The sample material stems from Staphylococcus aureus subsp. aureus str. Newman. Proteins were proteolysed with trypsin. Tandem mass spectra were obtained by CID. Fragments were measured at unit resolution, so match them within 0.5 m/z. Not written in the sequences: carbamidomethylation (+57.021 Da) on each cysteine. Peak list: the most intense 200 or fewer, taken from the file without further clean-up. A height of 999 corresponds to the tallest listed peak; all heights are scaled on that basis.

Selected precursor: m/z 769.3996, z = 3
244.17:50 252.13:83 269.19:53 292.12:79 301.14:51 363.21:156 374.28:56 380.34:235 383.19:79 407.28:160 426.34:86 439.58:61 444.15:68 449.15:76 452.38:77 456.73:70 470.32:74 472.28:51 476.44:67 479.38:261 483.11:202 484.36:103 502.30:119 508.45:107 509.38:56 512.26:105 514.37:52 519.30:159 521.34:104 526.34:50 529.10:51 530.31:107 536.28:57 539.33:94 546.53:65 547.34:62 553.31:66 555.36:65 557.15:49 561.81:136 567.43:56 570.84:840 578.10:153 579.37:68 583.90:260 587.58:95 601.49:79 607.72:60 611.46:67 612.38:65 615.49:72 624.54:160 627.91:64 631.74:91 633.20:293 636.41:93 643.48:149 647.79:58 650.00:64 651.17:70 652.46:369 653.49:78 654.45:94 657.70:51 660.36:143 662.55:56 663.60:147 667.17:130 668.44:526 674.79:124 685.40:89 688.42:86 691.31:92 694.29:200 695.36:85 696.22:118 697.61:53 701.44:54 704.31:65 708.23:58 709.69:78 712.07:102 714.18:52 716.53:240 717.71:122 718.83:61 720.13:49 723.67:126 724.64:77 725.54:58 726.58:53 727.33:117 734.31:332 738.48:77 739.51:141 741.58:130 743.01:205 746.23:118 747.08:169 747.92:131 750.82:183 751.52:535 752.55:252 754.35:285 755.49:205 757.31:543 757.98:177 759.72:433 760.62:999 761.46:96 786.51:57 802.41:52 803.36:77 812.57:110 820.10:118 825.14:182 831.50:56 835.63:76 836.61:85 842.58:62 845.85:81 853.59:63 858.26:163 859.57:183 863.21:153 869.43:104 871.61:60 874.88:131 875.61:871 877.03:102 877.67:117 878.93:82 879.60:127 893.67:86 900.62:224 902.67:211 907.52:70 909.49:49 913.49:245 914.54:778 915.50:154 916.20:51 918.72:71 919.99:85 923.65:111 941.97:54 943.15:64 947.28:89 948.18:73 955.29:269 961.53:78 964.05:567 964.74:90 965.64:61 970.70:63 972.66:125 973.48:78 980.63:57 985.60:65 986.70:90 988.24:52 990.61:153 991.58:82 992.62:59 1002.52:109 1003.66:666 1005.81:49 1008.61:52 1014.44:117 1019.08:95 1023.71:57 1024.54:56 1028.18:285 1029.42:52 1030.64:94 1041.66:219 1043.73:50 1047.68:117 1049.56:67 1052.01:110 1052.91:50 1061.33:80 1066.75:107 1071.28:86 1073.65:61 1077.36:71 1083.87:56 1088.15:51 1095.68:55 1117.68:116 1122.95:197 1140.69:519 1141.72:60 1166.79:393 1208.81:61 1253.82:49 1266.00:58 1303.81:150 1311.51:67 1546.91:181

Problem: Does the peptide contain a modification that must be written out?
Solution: Affirmative: a heavy SILAC label on K21.

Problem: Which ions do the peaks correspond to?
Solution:
ion	m/z
y7	760.62
y8	875.61
b11++	570.84
b17++	914.54
y9	1003.66
b18++	964.05
b6	668.44
b11	1140.69
y10	1166.79
b12++	652.46
b19++	1028.18
y4	479.38
y10++	583.90
b9	913.49
b13++	716.53
y3	380.34
b10	1041.66
b16++	858.26
b12	1303.81
y6	663.60
y15++	820.10
b8	812.57
b10++	521.34
y7 isotope	761.46
y2	252.13
b7-NH3	738.48
b5	555.36
y9-H2O	985.60
b11 isotope	1141.72
y12++	697.61

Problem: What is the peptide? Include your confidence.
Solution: NPTQNISGTQVYQDPAIVQPK(+8.01) (secure, 99%)